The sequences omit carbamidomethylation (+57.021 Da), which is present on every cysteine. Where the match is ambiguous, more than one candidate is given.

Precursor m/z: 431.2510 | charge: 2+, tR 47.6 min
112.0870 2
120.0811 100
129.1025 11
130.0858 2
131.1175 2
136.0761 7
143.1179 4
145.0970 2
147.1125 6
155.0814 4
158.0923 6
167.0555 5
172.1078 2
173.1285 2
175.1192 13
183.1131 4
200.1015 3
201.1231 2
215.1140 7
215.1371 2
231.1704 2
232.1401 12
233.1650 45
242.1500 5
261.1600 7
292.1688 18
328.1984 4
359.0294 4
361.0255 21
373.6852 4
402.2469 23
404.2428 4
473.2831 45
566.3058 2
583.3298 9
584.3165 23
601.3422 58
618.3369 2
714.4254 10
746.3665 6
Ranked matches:
1. FLQAGLGR	99%
Modified residues: none | Calculated mass: 860.4868 Da | Precursor error: +0.7 ppm | Cleavages seen: 6 of 7 | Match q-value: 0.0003 | Protein: Uncharacterized protein (A0A3Q7JDN9) | Location: 375-382 | Taxon: Solanum lycopersicum | Measured neutral mass: 860.487 Da
Marked peaks:
- 120.08: imm. F
- 601.34: y6+
- 233.17: a2+
- 473.28: y5+
- 402.25: y4+
- 584.32: y6-NH3+
- 175.12: y1+
- 232.14: y2+
- 714.43: y7+
- 261.16: b2+
- 215.11: y2-NH3+
- 158.09: y1-NH3+
- 242.15: internal LQ
- 328.20: y3-NH3+
- 200.10: internal QA
- 172.11: internal QA-CO
- 112.09: imm. R-NH3

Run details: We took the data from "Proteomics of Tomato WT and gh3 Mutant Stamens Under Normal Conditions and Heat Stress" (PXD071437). Organism of origin: Solanum lycopersicum. Peptides were produced with trypsin as the protease. The instrument used was Q Exactive.